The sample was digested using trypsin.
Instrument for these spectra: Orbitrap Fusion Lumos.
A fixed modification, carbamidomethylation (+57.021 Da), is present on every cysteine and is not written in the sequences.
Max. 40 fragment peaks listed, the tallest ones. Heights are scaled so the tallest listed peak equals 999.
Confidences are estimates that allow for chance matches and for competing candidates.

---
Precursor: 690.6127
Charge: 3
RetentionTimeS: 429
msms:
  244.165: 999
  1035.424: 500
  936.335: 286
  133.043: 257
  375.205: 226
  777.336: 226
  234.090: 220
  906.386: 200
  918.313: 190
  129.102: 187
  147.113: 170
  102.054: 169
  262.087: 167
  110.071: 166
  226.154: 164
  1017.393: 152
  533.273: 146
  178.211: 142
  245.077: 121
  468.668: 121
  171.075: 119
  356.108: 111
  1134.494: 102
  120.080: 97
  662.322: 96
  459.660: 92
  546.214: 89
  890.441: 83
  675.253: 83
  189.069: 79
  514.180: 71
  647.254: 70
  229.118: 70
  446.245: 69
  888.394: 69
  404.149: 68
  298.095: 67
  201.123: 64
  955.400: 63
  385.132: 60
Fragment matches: y1 +K at 147.11; y2 +P at 244.17; y3 +M at 375.21; y4 +A at 446.25; y5 +S at 533.27; y6 +E at 662.32; y7 +D at 777.34; y8 +E at 906.39; y9 +E at 1035.42; y10 +V at 1134.49; y16^2 at 955.40; b2 +CT at 262.09; b6^2 at 404.15; b7 +E at 936.34; b7^2 at 468.67; b10^2 +VEE at 647.25; y1-H2O at 129.10; y2-H2O at 226.15; b7-H2O at 918.31; b7-H2O^2 at 459.66; b8-H2O at 1017.39; a1 at 133.04; a2 at 234.09; internal EV-CO at 201.12; internal EV at 229.12; internal ED at 245.08; internal CH at 298.10; internal TFCH at 546.21; imm(E) at 102.05; imm(H) at 110.07; imm(F) at 120.08
Putative peptide: CTFCHTEVEEDESAMPK
Assignment confidence: 99%
Mods: only the fixed ones
Formula: C84H128N22O33S3
Calculated mass: 2068.8176 Da
Precursor error: -0.7 ppm
Explained intensity: 87%
Bonds covered: 13 of 16
Observed mass: 2068.816 Da